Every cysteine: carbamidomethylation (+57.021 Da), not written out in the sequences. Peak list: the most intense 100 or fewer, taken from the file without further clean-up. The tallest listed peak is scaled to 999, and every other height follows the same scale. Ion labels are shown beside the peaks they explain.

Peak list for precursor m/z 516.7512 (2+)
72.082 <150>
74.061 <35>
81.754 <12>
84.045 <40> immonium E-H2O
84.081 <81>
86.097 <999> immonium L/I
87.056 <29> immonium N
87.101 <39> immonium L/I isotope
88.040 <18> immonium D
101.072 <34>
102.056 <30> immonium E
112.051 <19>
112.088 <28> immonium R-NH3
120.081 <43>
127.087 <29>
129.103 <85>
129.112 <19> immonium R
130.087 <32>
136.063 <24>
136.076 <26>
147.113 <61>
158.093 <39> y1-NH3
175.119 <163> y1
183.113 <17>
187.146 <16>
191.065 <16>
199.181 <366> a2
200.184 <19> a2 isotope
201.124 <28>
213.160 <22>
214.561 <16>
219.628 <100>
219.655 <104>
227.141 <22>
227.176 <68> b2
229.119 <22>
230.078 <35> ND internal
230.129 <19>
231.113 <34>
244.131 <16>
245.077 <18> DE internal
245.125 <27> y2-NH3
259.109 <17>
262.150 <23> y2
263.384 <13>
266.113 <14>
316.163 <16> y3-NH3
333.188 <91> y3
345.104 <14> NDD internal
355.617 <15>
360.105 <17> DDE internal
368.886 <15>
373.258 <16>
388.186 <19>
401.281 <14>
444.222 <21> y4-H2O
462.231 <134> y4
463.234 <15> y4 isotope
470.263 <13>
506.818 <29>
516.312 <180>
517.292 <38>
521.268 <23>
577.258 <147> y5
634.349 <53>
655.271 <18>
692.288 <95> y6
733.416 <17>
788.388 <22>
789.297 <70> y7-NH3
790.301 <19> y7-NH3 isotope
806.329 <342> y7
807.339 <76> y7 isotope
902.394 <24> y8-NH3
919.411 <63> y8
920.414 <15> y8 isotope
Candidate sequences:
#1 LLNDDEASR (0.99)
Elemental formula: C41H69N13O18
Precursor mass error: -0.5 ppm
Share of listed intensity explained: 66%
Bond coverage: 8 of 8
Measured neutral mass: 1031.488 Da
Residues whose order the peaks leave open: none

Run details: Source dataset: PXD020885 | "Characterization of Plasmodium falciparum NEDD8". Organism: Saccharomyces cerevisiae. Anti-HA immunoprecipitation from yeast lysates; eluates run briefly into a 12% SDS-PAGE gel, single band excised, reduced, alkylated and trypsin digested in-gel, C18 ZipTip desalted; LC-MS/MS on a Q Exactive HF with HCD fragmentation. Sample conditions: strain: BY4741; material: anti-HA immunoprecipitate of cell lysate; genotype: wild type; treatment: anti-HA immunoprecipitation; medium: YPD; extract: in-gel tryptic digest. Protein digestion was performed with trypsin. Instrument and fragmentation method: Q Exactive HF, HCD.